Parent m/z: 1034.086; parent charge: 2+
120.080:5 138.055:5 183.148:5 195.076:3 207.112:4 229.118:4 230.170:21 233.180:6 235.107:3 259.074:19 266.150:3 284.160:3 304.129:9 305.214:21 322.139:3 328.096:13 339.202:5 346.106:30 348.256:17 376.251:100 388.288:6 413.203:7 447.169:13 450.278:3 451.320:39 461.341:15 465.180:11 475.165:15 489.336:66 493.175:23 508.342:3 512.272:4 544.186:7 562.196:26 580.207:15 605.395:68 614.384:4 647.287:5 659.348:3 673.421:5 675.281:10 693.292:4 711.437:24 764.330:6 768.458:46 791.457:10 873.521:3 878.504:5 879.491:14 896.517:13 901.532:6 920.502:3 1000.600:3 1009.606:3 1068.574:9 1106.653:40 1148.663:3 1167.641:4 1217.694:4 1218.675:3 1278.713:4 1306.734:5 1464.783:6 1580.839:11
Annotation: 376.251 b(1) | 605.395 y(3) | 489.336 b(2) | 451.320 y(1) | 305.214 whole tag | 348.256 a(1) | 461.341 a(2) | 791.457 y(5) | 413.203 int(PSVE) | 901.532 b(6) | 120.080 imm F | 673.421 b(4) | 512.272 int(PSVEV) | 229.118 int(VE) | 266.150 int(PSV-H2O) | 920.502 y(6) | 508.342 y(2) | 284.160 int(PSV) | 1000.600 b(7)
Interpretation: [TMTpro]-AIPSVEVFEGEPGK[TMTpro] (99%)
Calculated monoisotopic mass: 2066.1545 Da | Share of listed intensity explained: 45% | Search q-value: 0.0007 | Observed mass: 2066.157 Da | Termini: one end was not made by the enzyme

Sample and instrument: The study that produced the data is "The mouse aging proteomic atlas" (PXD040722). Sample species: Mus musculus. The sample: strain: C57BL/6J; genotype: wild type; mixed in run: ages 6, 15, 24 and 30 months. Enzymatic digestion was performed using trypsin. The mass spectrometer was Orbitrap Fusion Lumos.